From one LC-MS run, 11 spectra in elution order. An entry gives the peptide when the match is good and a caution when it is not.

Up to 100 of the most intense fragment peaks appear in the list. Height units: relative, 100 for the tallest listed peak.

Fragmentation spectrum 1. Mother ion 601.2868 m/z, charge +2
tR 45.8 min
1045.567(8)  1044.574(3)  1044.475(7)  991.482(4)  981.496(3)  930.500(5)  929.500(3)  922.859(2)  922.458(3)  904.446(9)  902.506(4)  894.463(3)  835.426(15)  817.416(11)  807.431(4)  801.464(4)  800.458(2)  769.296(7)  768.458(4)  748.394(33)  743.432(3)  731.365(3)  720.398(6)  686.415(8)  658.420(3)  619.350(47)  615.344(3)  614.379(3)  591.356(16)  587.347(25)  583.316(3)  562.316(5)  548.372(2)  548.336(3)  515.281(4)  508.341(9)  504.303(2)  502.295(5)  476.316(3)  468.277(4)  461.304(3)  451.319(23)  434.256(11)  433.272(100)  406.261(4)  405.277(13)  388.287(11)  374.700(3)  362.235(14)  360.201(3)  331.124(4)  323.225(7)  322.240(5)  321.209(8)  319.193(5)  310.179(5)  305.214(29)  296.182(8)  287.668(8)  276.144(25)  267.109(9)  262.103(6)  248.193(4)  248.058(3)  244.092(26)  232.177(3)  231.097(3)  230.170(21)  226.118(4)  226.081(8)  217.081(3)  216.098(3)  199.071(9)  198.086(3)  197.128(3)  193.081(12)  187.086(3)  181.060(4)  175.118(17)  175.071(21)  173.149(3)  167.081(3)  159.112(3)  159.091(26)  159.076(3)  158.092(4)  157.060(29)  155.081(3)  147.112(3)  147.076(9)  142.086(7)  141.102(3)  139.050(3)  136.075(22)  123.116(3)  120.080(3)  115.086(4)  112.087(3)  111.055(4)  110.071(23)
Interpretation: (+304.21)-QWESSSSS
How sure: 80%
Other candidates: nothing close
Observed mass: 1200.559 Da
Peak identities:
y(2)	193.08
y(7)	769.30
b(1)	433.27
b(2)	619.35
b(3)	748.39
b(4)	835.43
b(5)	922.46
y(2)-H2O	175.07
y(3)-H2O	262.10
b(3)-NH3	731.37
b(4)-H2O	817.42
b(5)-H2O	904.45
b(6)-H2O	991.48
a(1)	405.28
a(2)	591.36
a(3)	720.40
a(4)	807.43
a(5)	894.46
W immonium	159.09
whole tag	305.21

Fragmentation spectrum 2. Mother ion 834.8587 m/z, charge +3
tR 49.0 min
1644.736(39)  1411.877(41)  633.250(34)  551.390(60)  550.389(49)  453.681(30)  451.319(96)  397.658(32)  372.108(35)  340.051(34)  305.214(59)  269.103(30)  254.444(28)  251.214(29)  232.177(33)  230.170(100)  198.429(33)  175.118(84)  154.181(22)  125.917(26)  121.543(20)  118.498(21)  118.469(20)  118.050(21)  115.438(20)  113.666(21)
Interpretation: no confident match
Observed mass: 2501.554 Da

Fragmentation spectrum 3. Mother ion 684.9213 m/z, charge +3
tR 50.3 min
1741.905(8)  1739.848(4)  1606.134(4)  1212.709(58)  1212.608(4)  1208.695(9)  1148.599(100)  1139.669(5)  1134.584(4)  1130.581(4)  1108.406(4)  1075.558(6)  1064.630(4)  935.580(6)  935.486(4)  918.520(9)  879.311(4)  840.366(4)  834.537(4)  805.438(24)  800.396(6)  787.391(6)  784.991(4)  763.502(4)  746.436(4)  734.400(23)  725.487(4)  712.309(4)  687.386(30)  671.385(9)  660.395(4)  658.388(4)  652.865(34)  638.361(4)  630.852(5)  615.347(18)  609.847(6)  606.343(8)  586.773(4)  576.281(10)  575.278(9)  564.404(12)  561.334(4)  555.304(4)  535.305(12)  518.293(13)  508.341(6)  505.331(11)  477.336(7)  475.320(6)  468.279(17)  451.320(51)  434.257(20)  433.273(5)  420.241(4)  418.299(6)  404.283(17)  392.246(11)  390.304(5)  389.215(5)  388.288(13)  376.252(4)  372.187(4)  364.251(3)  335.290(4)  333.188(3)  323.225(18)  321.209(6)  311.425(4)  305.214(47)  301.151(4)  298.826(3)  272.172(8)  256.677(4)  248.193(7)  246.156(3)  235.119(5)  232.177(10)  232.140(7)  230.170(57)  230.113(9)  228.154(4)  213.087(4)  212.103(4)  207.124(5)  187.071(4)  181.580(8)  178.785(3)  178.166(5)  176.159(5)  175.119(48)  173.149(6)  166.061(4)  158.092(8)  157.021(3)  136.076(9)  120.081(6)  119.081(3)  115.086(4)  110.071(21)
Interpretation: unknown
Observed mass: 2051.742 Da
Part of the spectrum fits: (+304.21)-ETAQALK(+304.21) (2+), giving y(1) 451.32, b(2) 535.31, y(2) 564.40, b(3) 606.34, b(4) 734.40, y(4) 763.50, b(5) 805.44, y(5) 834.54, b(6) 918.52, y(6) 935.58

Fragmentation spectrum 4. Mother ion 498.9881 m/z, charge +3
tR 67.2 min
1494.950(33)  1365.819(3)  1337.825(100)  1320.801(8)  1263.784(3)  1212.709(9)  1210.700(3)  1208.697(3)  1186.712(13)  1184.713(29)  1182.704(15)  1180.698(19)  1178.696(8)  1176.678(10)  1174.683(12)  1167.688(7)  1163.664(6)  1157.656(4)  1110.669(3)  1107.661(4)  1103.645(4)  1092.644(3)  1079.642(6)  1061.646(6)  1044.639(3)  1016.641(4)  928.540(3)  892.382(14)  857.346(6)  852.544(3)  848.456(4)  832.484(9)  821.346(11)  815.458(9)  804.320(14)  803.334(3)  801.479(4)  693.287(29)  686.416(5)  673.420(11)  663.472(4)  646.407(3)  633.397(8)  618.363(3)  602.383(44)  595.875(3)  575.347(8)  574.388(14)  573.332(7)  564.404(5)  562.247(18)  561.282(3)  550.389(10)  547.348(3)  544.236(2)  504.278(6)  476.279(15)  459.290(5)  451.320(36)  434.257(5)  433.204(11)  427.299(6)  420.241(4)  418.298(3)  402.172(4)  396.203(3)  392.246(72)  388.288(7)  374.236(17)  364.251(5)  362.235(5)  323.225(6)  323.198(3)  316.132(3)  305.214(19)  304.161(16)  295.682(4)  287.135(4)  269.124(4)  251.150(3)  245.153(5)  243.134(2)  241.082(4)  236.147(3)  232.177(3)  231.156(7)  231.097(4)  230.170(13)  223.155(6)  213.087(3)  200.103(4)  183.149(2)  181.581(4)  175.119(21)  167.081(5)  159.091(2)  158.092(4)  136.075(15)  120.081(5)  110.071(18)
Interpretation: (+304.21)-ERLELVK(+304.21)
How sure: 65%
Other candidates: nothing close
Observed mass: 1493.942 Da
Peak identities:
y(1)	451.32
y(2)	550.39
y(3)	663.47
b(1)	434.26
b(2)(2+)	295.68
b(4)	832.48
b(6)	1044.64
b(2)-NH3	573.33
b(3)-NH3	686.42
b(4)-NH3	815.46
b(5)-NH3	928.54
a(6)	1016.64
prec	1494.95
whole tag	305.21

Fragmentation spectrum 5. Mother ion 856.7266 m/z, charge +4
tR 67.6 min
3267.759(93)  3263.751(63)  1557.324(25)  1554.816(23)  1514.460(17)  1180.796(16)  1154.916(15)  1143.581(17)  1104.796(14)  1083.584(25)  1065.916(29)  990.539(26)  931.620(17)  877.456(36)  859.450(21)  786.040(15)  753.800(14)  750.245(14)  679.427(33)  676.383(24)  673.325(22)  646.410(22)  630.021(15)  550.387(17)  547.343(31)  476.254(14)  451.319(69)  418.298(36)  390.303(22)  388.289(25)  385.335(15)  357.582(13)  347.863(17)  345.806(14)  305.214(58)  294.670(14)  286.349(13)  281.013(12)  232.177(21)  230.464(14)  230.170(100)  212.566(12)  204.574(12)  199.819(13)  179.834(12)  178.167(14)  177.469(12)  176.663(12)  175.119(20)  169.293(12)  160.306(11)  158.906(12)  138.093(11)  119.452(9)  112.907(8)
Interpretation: (+304.21)-IEENSLK(+304.21)EEESTEGEK(+304.21)EVK(+304.21)
How sure: 90%
Other candidates: nothing close
Formula: C123[13C]28H251N27[15N]8O52
Calculated mass: 3422.8775 Da
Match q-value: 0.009
From protein: Chromodomain-helicase-DNA-binding protein 4 (Chd4, Q6PDQ2)
Protein's organism: Mus musculus
Observed mass: 3422.877 Da
Order taken from the database: N4-S5, K7-K16
Peak identities:
y(1)	451.32
y(2)	550.39
y(3)	679.43
b(1)	418.30
b(2)	547.34
b(3)	676.38
b(5)	877.46
b(6)	990.54
b(5)-H2O	859.45
a(1)	390.30
whole tag	305.21

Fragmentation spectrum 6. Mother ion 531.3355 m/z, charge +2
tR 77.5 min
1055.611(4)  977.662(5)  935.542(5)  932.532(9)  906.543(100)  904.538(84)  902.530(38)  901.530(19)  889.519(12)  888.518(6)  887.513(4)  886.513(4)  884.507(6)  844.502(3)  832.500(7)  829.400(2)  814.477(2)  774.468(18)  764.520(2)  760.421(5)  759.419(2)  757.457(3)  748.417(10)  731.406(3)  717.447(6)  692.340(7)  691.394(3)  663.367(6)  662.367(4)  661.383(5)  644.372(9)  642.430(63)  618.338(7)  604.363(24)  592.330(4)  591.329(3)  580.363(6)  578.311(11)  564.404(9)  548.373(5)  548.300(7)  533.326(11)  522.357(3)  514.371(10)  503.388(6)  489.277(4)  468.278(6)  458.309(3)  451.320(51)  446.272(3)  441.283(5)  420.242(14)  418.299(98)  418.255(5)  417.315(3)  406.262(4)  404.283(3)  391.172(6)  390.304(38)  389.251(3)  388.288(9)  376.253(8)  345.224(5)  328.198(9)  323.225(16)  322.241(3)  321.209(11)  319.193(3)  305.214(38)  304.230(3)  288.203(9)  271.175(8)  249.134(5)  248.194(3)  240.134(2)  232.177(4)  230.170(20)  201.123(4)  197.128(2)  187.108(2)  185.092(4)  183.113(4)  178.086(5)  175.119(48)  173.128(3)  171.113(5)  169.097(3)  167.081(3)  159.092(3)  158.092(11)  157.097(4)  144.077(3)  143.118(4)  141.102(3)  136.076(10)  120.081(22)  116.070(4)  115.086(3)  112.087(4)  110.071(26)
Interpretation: (+304.21)-DLAIGLR
How sure: 80%
Other candidates: nothing close
Observed mass: 1060.656 Da
Peak identities:
y(1)	175.12
y(2)	288.20
y(3)	345.22
y(4)	458.31
y(6)	642.43
b(1)	420.24
b(2)	533.33
b(3)	604.36
b(4)	717.45
b(5)	774.47
y(1)-NH3	158.09
y(2)-NH3	271.18
y(3)-NH3	328.20
y(4)-NH3	441.28
R-NH3 immonium	112.09
whole tag	305.21

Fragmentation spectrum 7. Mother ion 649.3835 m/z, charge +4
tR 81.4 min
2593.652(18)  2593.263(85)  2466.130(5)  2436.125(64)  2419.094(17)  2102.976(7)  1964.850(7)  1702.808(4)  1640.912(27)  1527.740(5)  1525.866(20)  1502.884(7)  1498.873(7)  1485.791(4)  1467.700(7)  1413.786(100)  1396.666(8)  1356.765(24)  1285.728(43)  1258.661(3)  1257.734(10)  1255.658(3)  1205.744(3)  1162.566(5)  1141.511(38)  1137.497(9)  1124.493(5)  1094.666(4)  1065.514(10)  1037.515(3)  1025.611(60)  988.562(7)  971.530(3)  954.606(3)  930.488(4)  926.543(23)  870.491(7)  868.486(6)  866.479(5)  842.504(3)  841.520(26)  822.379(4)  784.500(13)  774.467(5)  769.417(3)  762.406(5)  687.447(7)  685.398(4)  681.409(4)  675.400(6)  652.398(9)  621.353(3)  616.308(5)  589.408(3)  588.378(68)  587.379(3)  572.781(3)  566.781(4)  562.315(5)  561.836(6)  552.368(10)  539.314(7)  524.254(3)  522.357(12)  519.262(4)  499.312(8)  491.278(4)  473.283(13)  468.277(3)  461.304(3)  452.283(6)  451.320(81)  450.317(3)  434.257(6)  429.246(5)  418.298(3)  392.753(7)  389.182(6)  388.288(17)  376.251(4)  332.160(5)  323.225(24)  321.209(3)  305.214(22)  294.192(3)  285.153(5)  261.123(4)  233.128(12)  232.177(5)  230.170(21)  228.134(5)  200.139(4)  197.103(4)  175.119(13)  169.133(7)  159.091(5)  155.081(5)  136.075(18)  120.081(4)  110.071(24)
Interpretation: unknown
Observed mass: 2593.505 Da

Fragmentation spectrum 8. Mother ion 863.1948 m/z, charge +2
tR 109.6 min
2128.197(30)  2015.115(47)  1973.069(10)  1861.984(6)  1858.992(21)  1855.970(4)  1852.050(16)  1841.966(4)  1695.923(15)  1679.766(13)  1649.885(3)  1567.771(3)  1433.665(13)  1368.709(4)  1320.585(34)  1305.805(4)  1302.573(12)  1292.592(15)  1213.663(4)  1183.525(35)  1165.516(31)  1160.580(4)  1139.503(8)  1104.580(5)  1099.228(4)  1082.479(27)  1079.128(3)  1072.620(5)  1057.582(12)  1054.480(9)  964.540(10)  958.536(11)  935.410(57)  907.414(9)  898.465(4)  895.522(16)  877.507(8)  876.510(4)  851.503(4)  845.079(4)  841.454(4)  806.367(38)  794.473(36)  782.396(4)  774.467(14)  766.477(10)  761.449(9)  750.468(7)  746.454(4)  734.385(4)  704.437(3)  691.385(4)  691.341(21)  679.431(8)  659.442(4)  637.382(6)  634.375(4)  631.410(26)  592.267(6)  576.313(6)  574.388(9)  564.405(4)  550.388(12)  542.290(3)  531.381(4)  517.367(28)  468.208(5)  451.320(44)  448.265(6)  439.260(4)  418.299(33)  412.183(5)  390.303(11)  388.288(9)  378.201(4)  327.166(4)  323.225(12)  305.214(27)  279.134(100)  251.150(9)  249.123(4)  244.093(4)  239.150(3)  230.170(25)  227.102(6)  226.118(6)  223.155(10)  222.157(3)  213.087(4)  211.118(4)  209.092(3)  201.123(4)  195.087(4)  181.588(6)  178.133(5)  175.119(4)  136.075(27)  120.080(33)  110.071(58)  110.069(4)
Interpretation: no confident match
Observed mass: 1724.375 Da

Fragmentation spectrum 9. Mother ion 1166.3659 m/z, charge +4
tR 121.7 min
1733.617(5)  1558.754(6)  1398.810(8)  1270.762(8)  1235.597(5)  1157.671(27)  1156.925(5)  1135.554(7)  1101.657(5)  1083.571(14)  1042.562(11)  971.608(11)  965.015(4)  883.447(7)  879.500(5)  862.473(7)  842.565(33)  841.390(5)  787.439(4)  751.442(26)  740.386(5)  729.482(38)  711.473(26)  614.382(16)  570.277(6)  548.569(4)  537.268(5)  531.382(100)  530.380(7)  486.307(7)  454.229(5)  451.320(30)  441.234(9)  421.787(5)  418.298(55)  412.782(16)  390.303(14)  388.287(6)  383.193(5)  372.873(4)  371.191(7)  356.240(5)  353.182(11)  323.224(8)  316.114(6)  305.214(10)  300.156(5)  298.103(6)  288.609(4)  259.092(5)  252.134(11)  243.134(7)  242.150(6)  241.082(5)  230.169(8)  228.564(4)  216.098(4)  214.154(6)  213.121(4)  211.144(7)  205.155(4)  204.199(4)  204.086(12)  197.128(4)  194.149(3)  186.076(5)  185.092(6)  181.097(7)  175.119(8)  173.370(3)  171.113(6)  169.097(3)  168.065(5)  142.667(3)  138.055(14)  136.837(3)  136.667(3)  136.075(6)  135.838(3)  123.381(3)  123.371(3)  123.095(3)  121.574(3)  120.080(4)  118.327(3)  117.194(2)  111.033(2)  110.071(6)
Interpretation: not identified
Observed mass: 4661.434 Da

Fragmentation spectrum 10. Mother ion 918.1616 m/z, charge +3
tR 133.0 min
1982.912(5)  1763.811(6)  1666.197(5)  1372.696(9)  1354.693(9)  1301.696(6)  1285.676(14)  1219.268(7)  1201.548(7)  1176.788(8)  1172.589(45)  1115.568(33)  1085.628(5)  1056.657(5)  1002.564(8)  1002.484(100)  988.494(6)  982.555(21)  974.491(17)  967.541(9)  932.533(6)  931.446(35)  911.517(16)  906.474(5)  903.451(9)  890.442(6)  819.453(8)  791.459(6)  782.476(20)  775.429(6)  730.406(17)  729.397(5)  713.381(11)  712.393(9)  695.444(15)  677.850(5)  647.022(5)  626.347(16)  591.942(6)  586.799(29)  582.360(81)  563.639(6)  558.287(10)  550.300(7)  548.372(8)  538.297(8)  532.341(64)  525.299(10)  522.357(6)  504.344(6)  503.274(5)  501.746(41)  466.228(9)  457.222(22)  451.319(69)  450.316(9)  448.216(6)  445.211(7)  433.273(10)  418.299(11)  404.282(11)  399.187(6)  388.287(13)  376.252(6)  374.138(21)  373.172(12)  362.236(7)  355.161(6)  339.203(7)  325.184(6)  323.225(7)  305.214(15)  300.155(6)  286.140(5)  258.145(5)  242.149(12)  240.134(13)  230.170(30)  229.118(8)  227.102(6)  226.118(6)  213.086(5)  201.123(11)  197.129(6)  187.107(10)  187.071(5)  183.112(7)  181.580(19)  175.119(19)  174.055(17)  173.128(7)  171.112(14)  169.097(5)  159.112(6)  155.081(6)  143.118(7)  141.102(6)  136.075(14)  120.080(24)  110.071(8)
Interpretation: not identified
Observed mass: 2751.463 Da

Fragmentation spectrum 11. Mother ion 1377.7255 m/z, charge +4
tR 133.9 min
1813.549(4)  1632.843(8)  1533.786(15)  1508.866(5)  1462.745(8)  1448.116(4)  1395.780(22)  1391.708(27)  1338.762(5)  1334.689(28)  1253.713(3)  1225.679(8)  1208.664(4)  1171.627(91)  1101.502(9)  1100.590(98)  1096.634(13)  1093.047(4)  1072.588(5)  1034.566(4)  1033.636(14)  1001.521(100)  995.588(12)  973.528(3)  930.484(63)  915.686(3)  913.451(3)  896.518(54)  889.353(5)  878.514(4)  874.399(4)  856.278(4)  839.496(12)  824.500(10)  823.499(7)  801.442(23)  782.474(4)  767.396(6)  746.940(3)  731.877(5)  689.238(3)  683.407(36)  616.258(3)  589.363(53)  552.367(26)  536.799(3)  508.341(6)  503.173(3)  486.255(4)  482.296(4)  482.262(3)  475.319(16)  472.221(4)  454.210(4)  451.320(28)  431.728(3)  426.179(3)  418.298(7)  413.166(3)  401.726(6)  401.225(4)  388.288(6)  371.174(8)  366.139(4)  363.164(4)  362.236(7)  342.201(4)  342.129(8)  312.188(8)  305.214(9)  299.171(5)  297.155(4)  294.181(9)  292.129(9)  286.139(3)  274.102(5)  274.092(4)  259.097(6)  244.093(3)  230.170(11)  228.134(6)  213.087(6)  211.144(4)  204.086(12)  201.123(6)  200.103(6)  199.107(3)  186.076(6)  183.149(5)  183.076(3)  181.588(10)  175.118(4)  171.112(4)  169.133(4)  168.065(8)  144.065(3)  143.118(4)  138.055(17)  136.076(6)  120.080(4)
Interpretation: unidentified
Observed mass: 5506.873 Da

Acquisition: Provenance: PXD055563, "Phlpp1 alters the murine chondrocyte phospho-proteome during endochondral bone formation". Sample from Mus musculus. Experimental condition: material: chondrocytes; extract: total protein (unenriched); fraction: 06. The digestion used trypsin. Note that the instrument was Orbitrap Fusion Lumos.